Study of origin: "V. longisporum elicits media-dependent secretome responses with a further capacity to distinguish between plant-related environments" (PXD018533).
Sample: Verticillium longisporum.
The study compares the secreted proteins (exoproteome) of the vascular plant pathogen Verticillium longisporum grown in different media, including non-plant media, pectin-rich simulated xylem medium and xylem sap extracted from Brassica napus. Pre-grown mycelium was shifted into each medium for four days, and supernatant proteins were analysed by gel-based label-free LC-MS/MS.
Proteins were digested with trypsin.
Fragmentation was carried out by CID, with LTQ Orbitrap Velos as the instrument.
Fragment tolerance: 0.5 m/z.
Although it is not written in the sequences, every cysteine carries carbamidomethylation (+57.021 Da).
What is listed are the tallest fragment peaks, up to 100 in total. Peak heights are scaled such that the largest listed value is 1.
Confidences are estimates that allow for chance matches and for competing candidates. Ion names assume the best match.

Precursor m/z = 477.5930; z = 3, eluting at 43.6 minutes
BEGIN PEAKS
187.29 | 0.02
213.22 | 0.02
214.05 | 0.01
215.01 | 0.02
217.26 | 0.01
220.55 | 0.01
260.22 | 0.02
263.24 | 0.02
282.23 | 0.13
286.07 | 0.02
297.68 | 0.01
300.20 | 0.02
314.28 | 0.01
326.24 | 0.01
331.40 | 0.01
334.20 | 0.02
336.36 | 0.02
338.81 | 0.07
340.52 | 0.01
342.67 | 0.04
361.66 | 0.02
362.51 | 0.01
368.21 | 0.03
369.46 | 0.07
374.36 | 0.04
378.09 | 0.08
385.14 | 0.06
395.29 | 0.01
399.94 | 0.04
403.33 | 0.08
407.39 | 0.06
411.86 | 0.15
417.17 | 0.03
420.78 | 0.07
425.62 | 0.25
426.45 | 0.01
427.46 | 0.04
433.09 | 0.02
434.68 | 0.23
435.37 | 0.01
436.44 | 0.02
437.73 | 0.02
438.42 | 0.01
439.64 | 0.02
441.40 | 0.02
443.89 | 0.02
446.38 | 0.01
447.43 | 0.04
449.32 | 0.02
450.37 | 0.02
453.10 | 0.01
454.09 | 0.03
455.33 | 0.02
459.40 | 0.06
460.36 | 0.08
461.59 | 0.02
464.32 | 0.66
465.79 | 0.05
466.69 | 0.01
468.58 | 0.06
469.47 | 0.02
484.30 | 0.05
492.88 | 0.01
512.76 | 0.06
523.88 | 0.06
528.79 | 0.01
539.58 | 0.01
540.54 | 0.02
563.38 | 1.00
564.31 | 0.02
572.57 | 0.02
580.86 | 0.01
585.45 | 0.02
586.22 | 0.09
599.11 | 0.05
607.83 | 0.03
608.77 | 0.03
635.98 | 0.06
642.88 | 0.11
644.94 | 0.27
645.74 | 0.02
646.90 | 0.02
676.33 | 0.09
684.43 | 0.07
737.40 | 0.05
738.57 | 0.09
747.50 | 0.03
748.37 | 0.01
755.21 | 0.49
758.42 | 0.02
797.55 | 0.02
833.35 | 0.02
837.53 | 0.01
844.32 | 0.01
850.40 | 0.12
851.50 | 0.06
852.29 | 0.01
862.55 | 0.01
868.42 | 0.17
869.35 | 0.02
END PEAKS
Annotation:
- 260.22: y2
- 282.23: y5^2
- 342.67: b8^2
- 368.21: b5-NH3
- 374.36: y7^2
- 385.14: b5
- 407.39: y3
- 425.62: b10-H2O^2
- 434.68: b10^2
- 464.32: y4
- 484.30: b11^2
- 512.76: b12^2
- 523.88: y10^2
- 563.38: y5
- 564.31: y5+i
- 586.22: b13^2
- 642.88: b14^2
- 644.94: y13^2
- 676.33: y6
- 684.43: b8
- 747.50: y7
- 748.37: y7+i
- 755.21: b9
- 850.40: b10-H2O
- 851.50: b10-H2O+i
- 868.42: b10
- 869.35: b10+i
Likeliest peptide: AAAGNSPDAIVGFIK
Confidence: 0.99
Molecular formula: C64H103N17O20
Calculated mass: 1429.7565 Da
Intensity explained: 67%
Backbone bonds with an ion: 9 of 14
Residues the ladder does not order: A3-N5, S6-D8